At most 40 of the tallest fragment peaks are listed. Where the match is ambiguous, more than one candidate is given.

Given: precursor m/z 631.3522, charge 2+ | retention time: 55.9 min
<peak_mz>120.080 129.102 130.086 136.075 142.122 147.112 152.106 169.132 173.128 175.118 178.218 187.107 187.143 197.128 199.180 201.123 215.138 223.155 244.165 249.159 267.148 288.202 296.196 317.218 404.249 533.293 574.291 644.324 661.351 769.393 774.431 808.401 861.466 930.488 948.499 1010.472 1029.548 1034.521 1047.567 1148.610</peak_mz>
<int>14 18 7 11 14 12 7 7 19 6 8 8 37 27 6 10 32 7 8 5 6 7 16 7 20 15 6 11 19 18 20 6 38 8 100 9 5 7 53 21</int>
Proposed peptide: LTVSSLQESGLK
P(correct): 99%
PTMs: none; Elemental formula: C54H96N14O20; Error: -2.1 ppm; Organism: Homo sapiens; Observed mass: 1260.690 Da; Order not shown by the fragments: G10-L11
Fragment assignments:
948.50 → y9
1047.57 → y10
861.47 → y8
187.14 → a2
215.14 → b2
197.13 → b2-H2O
1148.61 → y11
404.25 → y4
774.43 → y7
173.13 → TV-CO internal
661.35 → y6
129.10 → y1-H2O
296.20 → b3-H2O
533.29 → y5
147.11 → y1
644.32 → y6-NH3
201.12 → TV internal
930.49 → y9-H2O
187.11 → VS internal
130.09 → y1-NH3
317.22 → y3
1029.55 → y10-H2O

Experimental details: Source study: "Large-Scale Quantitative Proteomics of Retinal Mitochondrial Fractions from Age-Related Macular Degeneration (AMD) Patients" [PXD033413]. Sample: Homo sapiens. Conditions of this sample: material: retinal pigment epithelium, organelle-enriched fraction; clinical group: early AMD (Minnesota Grading System stage 2). Peptides were generated by digestion with trypsin. Data were collected on Orbitrap Fusion Lumos.